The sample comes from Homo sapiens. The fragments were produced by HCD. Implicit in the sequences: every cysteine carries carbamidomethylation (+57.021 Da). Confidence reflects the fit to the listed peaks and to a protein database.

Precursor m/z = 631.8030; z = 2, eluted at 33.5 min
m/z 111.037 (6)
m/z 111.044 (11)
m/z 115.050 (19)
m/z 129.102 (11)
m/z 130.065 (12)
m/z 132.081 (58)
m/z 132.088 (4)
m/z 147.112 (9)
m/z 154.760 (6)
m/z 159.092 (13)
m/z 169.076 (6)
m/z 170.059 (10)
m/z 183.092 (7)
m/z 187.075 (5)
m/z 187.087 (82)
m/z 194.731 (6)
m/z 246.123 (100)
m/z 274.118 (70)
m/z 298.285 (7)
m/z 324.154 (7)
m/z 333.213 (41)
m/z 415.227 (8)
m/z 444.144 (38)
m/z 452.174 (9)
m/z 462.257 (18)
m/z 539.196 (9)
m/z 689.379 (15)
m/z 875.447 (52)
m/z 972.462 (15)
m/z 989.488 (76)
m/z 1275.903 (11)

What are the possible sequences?
1. SWNGENIESVK, probability 99%

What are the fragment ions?
129.102  y1-H2O
147.112  y1
159.092  imm. W
246.123  a2
274.118  b2
333.213  y3
462.257  y4
689.379  y6
875.447  y8
972.462  y9-NH3
989.488  y9

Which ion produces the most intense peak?
The signal at m/z 246.123 corresponds to a2, namely the first 2 residues (SW), charge 1+, minus CO.

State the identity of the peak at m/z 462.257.
The ion at m/z 462.257 is y4, corresponding to the last 4 residues (ESVK), charge 1+.

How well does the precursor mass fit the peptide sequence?
Referenced to the computed m/z of 631.8042, the error is -1.9 ppm.